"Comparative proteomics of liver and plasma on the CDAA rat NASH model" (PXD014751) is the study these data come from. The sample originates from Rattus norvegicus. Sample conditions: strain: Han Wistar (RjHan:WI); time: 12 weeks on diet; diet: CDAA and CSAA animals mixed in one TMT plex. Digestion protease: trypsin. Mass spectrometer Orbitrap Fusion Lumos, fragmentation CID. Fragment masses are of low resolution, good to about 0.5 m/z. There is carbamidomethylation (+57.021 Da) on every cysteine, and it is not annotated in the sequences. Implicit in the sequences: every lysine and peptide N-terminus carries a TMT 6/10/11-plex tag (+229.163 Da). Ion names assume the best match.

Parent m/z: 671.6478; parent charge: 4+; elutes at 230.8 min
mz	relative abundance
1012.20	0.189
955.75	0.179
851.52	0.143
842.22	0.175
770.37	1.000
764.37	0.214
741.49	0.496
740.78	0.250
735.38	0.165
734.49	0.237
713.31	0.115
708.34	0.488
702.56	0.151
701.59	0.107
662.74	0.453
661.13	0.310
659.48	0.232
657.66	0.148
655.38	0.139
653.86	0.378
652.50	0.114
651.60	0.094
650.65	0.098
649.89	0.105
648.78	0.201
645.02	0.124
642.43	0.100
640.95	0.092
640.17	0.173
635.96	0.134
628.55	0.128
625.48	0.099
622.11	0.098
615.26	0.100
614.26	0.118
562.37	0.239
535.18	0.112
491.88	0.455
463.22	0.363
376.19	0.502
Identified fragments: 376.19 (y_1), 463.22 (y_2), 491.88 (b_8^2), 562.37 (y_3), 661.13 (y_4), 734.49 (b_13^2), 842.22 (b_15^2), 851.52 (y_15^2 or b_7-H2O), 955.75 (b_18^2), 1012.20 (b_19^2)
Suggested sequence: AVGIQGNLSGDLLQSGGLLVVSK (low)